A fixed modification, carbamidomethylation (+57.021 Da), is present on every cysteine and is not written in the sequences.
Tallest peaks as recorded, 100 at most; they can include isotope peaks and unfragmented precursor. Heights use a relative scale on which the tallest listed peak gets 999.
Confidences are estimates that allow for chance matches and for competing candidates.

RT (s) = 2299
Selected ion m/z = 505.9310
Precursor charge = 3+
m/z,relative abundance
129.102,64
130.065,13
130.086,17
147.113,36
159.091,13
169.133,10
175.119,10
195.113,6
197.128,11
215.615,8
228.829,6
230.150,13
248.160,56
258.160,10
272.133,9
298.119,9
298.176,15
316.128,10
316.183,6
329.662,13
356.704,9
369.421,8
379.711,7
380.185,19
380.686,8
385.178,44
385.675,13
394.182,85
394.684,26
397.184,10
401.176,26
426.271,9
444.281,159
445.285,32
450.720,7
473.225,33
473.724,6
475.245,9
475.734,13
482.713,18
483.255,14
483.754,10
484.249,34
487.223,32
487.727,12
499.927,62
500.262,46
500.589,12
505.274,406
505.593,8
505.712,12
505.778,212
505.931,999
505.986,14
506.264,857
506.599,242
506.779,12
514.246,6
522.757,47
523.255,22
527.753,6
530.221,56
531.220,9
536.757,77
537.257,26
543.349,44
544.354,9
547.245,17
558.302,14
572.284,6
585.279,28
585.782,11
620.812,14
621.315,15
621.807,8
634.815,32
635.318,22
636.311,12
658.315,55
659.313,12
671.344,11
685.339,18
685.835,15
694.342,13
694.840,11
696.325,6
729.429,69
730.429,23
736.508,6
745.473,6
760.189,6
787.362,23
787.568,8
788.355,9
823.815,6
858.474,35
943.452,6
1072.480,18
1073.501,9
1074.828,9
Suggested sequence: RDEEKEWVPVTK
ID confidence: 99%
PTMs: none
Molecular formula: C67H106N18O22
Share of listed intensity explained: 74%
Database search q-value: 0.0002
Protein: Small ribosomal subunit protein uS5 (rps2, O74892)
Organism: Schizosaccharomyces pombe
Neutral mass: 1514.771 Da
Peak annotations: y1 = 147.11, y2 = 248.16, y4 = 444.28, y5 = 543.35, y6 = 729.43, y7 = 858.47, y9^2 = 558.30, b2 = 272.13, b3 = 401.18, b4 = 530.22, b5 = 658.32, b5^2 = 329.66, b6 = 787.36, b6^2 = 394.18, b7^2 = 487.22, b8^2 = 536.76, b9^2 = 585.28, b10^2 = 634.82, b11^2 = 685.34, y1-18 = 129.10, y1-17 = 130.09, y2-18 = 230.15, y4-18 = 426.27, y6-17^2 = 356.70, y11-18^2 = 671.34, b6-18^2 = 385.18, b8-18^2 = 527.75, p-18^3 = 499.93, p^3 = 505.93, VP-28 internal = 169.13, VP internal = 197.13, EW-18 internal = 298.12, PVT internal = 298.18, EW internal = 316.13, Imm-W = 159.09, b6^2 M+1 = 394.68, y4 M+1 = 445.29, b7^2 M+1 = 487.73, p-18^3 M+1 = 500.26, p^3 M+1 = 506.26, p^3 M+2 = 506.60, b4 M+1 = 531.22, b8^2 M+1 = 537.26, y5 M+1 = 544.35, b9^2 M+1 = 585.78, b10^2 M+1 = 635.32, b5 M+1 = 659.31, b11^2 M+1 = 685.84, y6 M+1 = 730.43

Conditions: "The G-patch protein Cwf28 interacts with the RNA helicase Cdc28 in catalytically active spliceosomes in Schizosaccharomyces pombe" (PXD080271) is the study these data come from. Biological source: Schizosaccharomyces pombe. Tandem affinity purification of Cwf28-TAP complexes; DTT reduction, iodoacetamide alkylation, overnight trypsin digestion, C18 microtip cleanup; nanoLC C18 60-min gradient on Orbitrap Elite, DDA Top15 HCD; technical duplicates; MaxQuant iBAQ. Sample details: strain: h- cwf28-TAP::KanMX4; genotype: Cwf28 C-terminally TAP-tagged; material: tandem affinity purification eluate from cells; treatment: bait: Cwf28-TAP; medium: YE + 5S, 32 °C; extract: tandem affinity purification, tryptic digest. Proteins were digested with trypsin. Mass spectrometer: LTQ Orbitrap Elite. Fragmentation method: HCD.